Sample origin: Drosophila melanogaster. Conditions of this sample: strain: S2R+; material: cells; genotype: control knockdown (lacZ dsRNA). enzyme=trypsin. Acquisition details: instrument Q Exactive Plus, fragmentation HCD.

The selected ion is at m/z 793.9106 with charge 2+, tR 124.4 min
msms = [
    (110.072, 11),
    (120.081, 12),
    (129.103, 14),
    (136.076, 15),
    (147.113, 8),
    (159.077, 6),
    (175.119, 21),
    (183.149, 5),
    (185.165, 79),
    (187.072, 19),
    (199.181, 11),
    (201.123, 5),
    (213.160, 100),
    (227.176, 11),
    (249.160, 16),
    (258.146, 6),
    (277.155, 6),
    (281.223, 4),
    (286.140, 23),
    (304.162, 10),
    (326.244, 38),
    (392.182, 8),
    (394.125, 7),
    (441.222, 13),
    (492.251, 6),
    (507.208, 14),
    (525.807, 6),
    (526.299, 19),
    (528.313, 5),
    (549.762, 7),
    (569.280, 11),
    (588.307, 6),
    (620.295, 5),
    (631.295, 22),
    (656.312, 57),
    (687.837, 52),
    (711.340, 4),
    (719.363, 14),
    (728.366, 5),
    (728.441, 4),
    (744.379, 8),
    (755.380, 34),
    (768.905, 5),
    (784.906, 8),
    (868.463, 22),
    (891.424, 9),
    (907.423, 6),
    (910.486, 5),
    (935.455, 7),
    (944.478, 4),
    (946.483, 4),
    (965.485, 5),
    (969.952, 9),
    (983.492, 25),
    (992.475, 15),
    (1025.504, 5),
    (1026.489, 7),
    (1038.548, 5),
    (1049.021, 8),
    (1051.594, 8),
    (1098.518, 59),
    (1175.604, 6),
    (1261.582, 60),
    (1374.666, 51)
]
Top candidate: VILYDDLVSQHER
Match confidence: 0.99
Mods: none
Calculated mass: 1585.8100 Da
Explained intensity: 75%
Bond coverage: 12 of 12
Source protein: Kinesin-like kinetochore motor protein CENP-meta (cmet, Q9NCG0)
Residues: 1595-1607
Peak assignments: 110.072 is imm. H, 136.076 is imm. Y, 175.119 is y1, 185.165 is a2, 199.181 is int(IL-CO), 213.160 is b2, 227.176 is int(IL), 249.160 is int(LY-CO), 277.155 is int(LY), 304.162 is y2, 326.244 is b3, 392.182 is int(LYD), 394.125 is int(YDD), 441.222 is y3, 492.251 is y8++, 507.208 is int(LYDD), 549.762 is y9++, 569.280 is y4, 631.295 is y10++, 656.312 is y5, 687.837 is y11++, 719.363 is b6, 744.379 is y12++, 755.380 is y6, 784.906 is p-H2O++, 868.463 is y7, 965.485 is y8-H2O, 983.492 is y8, 1098.518 is y9, 1261.582 is y10, 1374.666 is y11